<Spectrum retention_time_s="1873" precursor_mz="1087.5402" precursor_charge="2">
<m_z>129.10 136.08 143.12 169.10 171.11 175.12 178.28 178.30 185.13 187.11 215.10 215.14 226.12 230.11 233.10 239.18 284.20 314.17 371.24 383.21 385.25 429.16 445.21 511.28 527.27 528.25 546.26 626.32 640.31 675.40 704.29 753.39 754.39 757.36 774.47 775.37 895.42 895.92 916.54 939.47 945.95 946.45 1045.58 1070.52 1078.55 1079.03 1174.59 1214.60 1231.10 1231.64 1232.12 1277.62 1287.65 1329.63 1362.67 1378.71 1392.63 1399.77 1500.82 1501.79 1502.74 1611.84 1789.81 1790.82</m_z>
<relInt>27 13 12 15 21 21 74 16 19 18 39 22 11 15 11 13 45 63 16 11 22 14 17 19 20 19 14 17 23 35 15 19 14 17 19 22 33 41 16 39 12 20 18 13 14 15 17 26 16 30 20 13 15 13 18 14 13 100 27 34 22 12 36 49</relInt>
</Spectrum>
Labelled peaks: 175.12 = y1+ | 383.21 = y3+ | 511.28 = y4+ | 640.31 = y5+ | 753.39 = y6+ | 939.47 = y7+ | 1214.60 = y9+ | 1789.81 = y14+ | 895.42 = y14++ | 945.95 = y15++ | 171.11 = b2+ | 284.20 = b3+ | 385.25 = b4+ | 1070.52 = b10-H2O+ | 143.12 = a2+ | 1078.55 = precursor-H2O++ | 1079.03 = precursor-NH3++ | 429.16 = int PSDE | 895.92 = y14++ isotope | 946.45 = y15++ isotope | 1790.82 = y14+ isotope
Best hit: GILTPSDEFQFWIEQAHR (confidence 99%)
Theoretical neutral mass: 2173.0593 Da | Bonds covered: 10 of 17 | Protein: Cytoplasmic dynein 2 heavy chain 1 (Dync2h1, Q45VK7) | Position in protein: 168-185

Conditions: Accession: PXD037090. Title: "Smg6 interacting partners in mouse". Sample organism: Mus musculus. The study asks how the NMD endonuclease SMG6 acts in male germ cells and whether it links to the chromatoid body and the piRNA pathway. Testis lysates from adult mice were immunoprecipitated with anti-SMG6, anti-SMG7 or rabbit IgG control, and the bound proteins were identified by mass spectrometry. The sample: material: chromatoid body from testis; genotype: Smg6 germ-cell conditional knockout (Ngn3-Cre); extract: DDX4 immunoprecipitation (chromatoid body isolation). The protein sample was treated with trypsin for digestion. Acquisition: HCD on LTQ Orbitrap Elite.